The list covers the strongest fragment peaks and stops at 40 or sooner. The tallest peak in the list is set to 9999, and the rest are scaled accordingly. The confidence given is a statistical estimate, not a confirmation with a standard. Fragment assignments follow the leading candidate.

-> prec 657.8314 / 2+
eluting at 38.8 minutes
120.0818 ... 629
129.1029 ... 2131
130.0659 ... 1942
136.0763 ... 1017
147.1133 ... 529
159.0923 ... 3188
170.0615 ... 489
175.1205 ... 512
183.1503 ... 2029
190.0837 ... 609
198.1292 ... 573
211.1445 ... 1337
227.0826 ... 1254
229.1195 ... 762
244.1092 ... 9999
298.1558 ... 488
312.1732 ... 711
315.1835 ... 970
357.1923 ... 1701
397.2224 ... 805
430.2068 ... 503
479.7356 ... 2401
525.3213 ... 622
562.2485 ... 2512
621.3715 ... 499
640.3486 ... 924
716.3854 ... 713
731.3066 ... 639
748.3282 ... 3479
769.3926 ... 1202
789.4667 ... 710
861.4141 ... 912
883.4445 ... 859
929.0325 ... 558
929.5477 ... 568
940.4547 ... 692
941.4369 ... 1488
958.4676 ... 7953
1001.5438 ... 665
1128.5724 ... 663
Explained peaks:
190.08	y2
562.25	y5
748.33	y6
861.41	y7
958.47	y8
479.74	y8 2+
1128.57	y10
244.11	b2
357.19	b3
731.31	y6-NH3
940.45	y8-H2O
941.44	y8-NH3
183.15	internal LP-CO
211.14	internal LP
315.18	internal WK
397.22	internal PIW
430.21	internal WKD
525.32	internal PIWK
640.35	internal PIWKD
769.39	internal PIWKDE
159.09	imm(W)
Likeliest peptide: WGLPIWKDENG
Reliability: 99%
Molecular formula: C62H87N15O17 | Calculated mass: 1313.6404 Da | Error: +5.9 ppm | Explained intensity: 74% | Bond coverage: 7 of 10 | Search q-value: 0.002 | Neutral mass: 1313.648 Da | Residues the ladder does not order: K7-E9, N10-G11

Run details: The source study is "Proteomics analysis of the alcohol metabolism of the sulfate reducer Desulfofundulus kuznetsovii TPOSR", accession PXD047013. Organism(s): Desulfofundulus sp. TPOSR. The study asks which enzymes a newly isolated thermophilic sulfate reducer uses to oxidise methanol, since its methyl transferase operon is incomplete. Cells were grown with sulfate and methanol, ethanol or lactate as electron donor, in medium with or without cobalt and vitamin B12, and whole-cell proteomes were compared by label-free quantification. The proteins had been digested by trypsin. Spectra from Orbitrap Exploris 480, fragmentation method HCD.